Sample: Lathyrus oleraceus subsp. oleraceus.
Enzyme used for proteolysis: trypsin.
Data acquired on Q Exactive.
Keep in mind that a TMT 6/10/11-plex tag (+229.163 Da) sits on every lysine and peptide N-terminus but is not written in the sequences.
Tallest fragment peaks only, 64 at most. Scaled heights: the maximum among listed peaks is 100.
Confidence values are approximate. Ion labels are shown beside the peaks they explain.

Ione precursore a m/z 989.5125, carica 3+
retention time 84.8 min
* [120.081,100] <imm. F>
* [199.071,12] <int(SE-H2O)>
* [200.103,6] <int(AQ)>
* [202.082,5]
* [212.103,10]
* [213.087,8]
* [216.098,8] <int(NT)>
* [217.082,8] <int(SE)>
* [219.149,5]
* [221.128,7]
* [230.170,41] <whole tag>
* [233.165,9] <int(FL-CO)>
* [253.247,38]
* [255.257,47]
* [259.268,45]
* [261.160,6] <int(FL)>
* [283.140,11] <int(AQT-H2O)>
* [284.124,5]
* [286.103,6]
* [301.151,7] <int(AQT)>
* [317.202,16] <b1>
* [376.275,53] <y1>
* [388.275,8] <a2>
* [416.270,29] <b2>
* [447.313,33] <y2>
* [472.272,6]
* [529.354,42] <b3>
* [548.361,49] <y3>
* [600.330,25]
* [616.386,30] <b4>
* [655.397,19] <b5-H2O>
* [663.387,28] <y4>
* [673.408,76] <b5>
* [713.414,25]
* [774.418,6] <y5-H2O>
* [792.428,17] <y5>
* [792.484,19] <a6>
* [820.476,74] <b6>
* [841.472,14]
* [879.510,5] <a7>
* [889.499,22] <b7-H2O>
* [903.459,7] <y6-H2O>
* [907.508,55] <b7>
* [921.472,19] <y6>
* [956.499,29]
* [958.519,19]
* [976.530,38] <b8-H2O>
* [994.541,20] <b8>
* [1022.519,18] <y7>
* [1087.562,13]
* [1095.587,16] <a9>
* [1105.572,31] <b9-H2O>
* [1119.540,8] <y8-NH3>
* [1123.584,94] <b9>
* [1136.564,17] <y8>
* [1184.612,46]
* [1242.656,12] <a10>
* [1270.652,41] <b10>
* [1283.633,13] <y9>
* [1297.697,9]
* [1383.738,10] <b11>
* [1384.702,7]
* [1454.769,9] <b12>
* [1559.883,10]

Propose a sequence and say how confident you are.
SVLSGFSSEFLAQTFNTEEDTAK
Probability: 99%
Other contenders: none found

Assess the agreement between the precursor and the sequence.
From the calculated m/z, 989.5060, an error of +6.5 ppm follows.

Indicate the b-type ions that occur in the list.
b1, b2, b3, b4, b5, b6, b7, b8, b9, b10, b11 and b12.

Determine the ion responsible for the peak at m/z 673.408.
At m/z 673.408: b5, corresponding to the first 5 residues (SVLSG), charge 1+.